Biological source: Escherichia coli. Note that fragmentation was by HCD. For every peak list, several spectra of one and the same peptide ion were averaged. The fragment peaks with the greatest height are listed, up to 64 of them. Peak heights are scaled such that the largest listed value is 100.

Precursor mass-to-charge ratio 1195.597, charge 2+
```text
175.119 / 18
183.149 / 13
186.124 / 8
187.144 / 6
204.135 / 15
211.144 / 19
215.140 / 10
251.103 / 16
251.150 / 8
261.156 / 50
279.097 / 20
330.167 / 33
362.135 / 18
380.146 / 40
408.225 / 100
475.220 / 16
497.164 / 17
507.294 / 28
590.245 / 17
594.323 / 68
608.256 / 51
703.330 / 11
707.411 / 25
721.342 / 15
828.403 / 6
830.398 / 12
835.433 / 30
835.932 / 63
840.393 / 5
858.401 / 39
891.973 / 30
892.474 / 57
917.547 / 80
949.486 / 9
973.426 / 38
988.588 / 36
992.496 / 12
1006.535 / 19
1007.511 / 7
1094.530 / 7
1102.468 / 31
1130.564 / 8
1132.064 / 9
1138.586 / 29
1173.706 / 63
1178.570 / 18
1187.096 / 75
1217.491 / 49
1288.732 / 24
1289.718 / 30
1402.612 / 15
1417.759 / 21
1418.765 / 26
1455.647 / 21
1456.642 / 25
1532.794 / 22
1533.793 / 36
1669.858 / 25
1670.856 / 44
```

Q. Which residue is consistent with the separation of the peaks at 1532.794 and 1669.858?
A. They sit 137.064 apart, and that matches histidine (H) (residue mass 137.059).

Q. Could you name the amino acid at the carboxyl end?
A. K, that is, lysine.

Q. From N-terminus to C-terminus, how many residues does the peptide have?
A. It contains 22 residues.

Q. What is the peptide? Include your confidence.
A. DYTLDIHDEN[Deamidated]GKAPLLSVFGGK
ID confidence: confident, 99%

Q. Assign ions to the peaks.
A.
204.135	y2
261.156	y3
408.225	y4
507.294	y5
594.323	y6
707.411	y7
917.547	y9
988.588	y10
1173.706	y12
1288.732	y13
1417.759	y14
1532.794	y15
1669.858	y16
835.433	y16++
891.973	y17++
949.486	y18++
279.097	b2
380.146	b3
608.256	b5
721.342	b6
858.401	b7
973.426	b8
1102.468	b9
1217.491	b10
1402.612	b12
186.124	y2-H2O
362.135	b3-H2O
475.220	b4-H2O
590.245	b5-H2O
703.330	b6-H2O
840.393	b7-H2O
1455.647	b13-H2O
1456.642	b13-NH3
251.103	a2
830.398	a7
1187.096	p-NH3++
183.149	int. PL-CO
187.144	int. TL-CO
211.144	int. PL
215.140	int. TL
251.150	int. IH
330.167	int. TLD
497.164	int. HDEN[Deamidated]
892.474	y17++ isotope
1289.718	y13 isotope
1418.765	y14 isotope
1533.793	y15 isotope
1670.856	y16 isotope

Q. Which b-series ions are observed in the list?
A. b2, b3, b5, b6, b7, b8, b9, b10 and b12.